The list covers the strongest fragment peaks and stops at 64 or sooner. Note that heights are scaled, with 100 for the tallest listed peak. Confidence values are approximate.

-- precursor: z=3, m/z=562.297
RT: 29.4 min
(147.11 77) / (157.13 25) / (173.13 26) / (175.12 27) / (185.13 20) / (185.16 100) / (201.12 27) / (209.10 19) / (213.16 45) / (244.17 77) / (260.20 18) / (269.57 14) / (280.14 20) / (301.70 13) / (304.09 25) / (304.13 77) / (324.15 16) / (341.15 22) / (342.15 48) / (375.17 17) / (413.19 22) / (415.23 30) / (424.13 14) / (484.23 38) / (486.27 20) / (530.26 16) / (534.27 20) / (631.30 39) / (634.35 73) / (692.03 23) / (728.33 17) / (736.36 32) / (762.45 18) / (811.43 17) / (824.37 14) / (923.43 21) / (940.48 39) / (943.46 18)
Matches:
- GFHAAPQDVKPNYLK (confidence 0.99)
PTMs: none | Chemical formula: C78H117N21O21 | Monoisotopic mass: 1683.8733 Da | Explained intensity: 34% | Backbone bonds with an ion: 8 of 14 | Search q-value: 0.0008 | Source protein: MMS19 nucleotide excision repair protein homolog (MMS19, E1BP36) | Location: 879-893 | Species: Bos taurus | Order taken from the database: G1-H3, P6-D8, P11-Y13
Fragment matches:
(147.11 77) <y1> / (157.13 25) <unknown> / (173.13 26) <unknown> / (175.12 27) <unknown> / (185.13 20) <unknown> / (185.16 100) <unknown> / (201.12 27) <unknown> / (209.10 19) <unknown> / (213.16 45) <unknown> / (244.17 77) <unknown> / (260.20 18) <y2> / (269.57 14) <unknown> / (280.14 20) <internal-HAA> / (301.70 13) <unknown> / (304.09 25) <unknown> / (304.13 77) <unknown> / (324.15 16) <b3-H2O> / (341.15 22) <internal-PQD> / (342.15 48) <b3> / (375.17 17) <internal-PNY> / (413.19 22) <b4> / (415.23 30) <unknown> / (424.13 14) <unknown> / (484.23 38) <b5> / (486.27 20) <unknown> / (530.26 16) <unknown> / (534.27 20) <unknown> / (631.30 39) <unknown> / (634.35 73) <y5> / (692.03 23) <unknown> / (728.33 17) <unknown> / (736.36 32) <unknown> / (762.45 18) <y6> / (811.43 17) <unknown> / (824.37 14) <b8> / (923.43 21) <b9> / (940.48 39) <unknown> / (943.46 18) <unknown>

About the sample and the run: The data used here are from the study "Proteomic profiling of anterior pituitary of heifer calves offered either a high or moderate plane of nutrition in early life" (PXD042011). Biological source: Bos taurus. Conditions of this sample: material: anterior pituitary; treatment: high plane of nutrition; time: 21 weeks of age. Digestion was done with trypsin. Note that the data were acquired on Q Exactive HF with HCD fragmentation.